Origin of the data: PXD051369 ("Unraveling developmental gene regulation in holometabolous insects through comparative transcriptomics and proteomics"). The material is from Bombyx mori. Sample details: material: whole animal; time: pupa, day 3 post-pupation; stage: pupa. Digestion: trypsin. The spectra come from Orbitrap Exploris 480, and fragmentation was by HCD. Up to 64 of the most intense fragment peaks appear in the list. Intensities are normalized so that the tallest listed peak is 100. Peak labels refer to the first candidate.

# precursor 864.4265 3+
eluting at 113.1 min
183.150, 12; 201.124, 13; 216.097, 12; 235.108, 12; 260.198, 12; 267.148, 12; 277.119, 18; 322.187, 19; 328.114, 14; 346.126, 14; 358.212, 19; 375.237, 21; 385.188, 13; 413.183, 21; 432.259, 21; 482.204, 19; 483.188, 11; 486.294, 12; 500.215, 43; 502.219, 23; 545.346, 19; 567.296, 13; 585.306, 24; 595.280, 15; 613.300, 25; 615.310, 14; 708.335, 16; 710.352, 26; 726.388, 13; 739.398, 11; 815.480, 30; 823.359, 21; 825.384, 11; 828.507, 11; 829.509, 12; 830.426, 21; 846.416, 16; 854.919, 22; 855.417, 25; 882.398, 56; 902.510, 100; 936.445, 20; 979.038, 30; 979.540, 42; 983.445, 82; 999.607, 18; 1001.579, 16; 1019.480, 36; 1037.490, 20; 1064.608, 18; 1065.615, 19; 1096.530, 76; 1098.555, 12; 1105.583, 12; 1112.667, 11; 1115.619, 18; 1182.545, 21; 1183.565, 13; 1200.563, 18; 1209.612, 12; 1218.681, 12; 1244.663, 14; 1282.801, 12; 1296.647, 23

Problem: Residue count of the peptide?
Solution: Number of residues: 23.

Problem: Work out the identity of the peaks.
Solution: 902.510: y9; 1019.480: b9-18; 815.480: y8; 1182.545: b10-18; 375.237: y3; 823.359: b7; 936.445: b8; 1037.490: b9; 545.346: y5; 358.212: y3-17; 1200.563: b10; 1115.619: y11; 708.335: b6; 1001.579: y10; 1244.663: y12

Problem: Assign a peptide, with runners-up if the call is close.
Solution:
  DVEHNIDLTYFENVSGNVAVSIR - 90%

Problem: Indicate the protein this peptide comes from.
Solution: alpha-glucosidase (BmMal1, H9J0L9), residues 527 to 549.

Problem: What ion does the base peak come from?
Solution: For m/z 902.510, the assignment is y9: the last 9 residues (SGNVAVSIR), charge 1+.

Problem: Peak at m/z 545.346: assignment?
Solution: The m/z 545.346 peak is y5, meaning the last 5 residues (AVSIR), charge 1+.